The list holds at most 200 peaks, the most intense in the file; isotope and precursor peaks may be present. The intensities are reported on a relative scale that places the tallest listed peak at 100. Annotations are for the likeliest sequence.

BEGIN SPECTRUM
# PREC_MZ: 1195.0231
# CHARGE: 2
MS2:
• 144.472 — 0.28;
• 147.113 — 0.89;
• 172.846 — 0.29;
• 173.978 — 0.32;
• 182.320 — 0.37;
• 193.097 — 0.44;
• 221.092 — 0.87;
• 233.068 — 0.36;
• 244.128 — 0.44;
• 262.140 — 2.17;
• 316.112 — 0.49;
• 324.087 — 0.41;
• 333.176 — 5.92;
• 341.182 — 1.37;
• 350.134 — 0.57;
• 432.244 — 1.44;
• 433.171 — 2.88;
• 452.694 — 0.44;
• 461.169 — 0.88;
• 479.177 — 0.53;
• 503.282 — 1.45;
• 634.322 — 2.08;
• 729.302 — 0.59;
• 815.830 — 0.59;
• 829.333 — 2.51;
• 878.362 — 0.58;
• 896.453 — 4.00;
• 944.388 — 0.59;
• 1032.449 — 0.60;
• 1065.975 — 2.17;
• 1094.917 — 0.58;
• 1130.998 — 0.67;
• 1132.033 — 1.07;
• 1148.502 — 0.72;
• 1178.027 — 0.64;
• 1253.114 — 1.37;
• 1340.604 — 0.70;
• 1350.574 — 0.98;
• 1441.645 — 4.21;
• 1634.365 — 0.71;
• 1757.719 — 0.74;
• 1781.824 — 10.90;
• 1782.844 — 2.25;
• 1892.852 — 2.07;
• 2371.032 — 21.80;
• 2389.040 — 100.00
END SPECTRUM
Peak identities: {"147.113": "y1", "244.128": "y2-H2O", "262.140": "y2", "316.112": "b3", "333.176": "y3", "341.182": "internal PDK", "350.134": "internal EGY", "432.244": "y4", "461.169": "b4-H2O", "479.177": "b4", "503.282": "y5", "634.322": "y6", "878.362": "b15²⁺", "896.453": "y8", "1065.975": "y19²⁺", "1340.604": "y12", "1441.645": "y13", "1781.824": "y16", "1892.852": "y17-H2O", "2389.040": "precursor"}
Peptide call: EEGYEPDKTEAEDYVMAVADK 90%
Formula: C102H153N23O41S | Calculated mass: 2388.0315 Da | Precursor error: +0.1 ppm | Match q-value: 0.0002 | Order not fixed by the main ion series: P6-K8, E10-D13, Y14-V15

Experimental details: The material is from Mus musculus. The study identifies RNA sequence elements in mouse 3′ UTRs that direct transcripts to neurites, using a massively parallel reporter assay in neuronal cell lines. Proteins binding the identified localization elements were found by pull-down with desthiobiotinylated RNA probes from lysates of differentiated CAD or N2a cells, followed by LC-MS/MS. Experimental condition: material: RNA pull-down eluate from differentiated neuronal cell lysate; extract: desthiobiotinylated RNA affinity purification. The proteins were cleaved with trypsin. The experiment used Q Exactive HF as its mass spectrometer. Note that fragments of known charge are reported as if singly charged.